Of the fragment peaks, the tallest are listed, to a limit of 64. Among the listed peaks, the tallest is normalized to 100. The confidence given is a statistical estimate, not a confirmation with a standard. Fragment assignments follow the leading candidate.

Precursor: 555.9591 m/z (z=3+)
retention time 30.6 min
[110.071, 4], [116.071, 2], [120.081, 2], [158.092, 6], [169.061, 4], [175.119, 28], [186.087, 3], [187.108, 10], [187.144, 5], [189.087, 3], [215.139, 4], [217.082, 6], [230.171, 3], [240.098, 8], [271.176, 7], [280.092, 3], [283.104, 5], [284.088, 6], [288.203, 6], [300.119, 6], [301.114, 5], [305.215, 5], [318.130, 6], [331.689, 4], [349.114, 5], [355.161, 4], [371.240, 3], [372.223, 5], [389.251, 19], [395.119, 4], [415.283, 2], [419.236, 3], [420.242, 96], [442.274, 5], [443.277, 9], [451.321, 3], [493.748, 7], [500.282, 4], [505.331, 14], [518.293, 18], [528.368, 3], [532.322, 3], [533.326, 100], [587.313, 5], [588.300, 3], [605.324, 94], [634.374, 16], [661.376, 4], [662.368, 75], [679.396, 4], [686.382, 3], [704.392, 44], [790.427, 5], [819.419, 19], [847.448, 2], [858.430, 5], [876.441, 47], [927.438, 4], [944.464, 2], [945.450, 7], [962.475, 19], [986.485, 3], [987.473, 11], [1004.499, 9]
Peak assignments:
175.119 y1
288.203 y2
389.251 y3
518.293 y4
605.324 y5
704.392 y6
819.419 y7
876.441 y8
1004.499 y9
420.242 b1
533.326 b2
662.368 b3
790.427 b4
847.448 b5
962.475 b6
158.092 y1-NH3
271.176 y2-NH3
371.240 y3-H2O
372.223 y3-NH3
500.282 y4-H2O
587.313 y5-H2O
588.300 y5-NH3
686.382 y6-H2O
858.430 y8-H2O
986.485 y9-H2O
987.473 y9-NH3
493.748 y9-H2O^2
944.464 b6-H2O
945.450 b6-NH3
505.331 a2
634.374 a3
186.087 internal-QG
187.108 internal-VS
187.144 internal-TI-CO
189.087 internal-SE-CO
215.139 internal-TI
217.082 internal-SE
300.119 internal-SET-H2O
301.114 internal-QGD
318.130 internal-SET
305.215 tag ion
Suggested sequence: [+304.2071]-DLEQGDVSETIR, probability 0.99
Modified residues: a TMTpro tag on the N-terminus | Molecular formula: C63[13C]7H117N17[15N]2O27 | Matched intensity: 89% | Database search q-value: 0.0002 | Protein match: DNA ligase 3 (LIG3, P49916) | Residues the ladder does not order: none

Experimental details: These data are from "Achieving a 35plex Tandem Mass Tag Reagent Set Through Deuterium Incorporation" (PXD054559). Derived from Homo sapiens. Recorded for this sample: material: cells. Proteolytic enzyme: trypsin. Spectra were acquired by HCD fragmentation.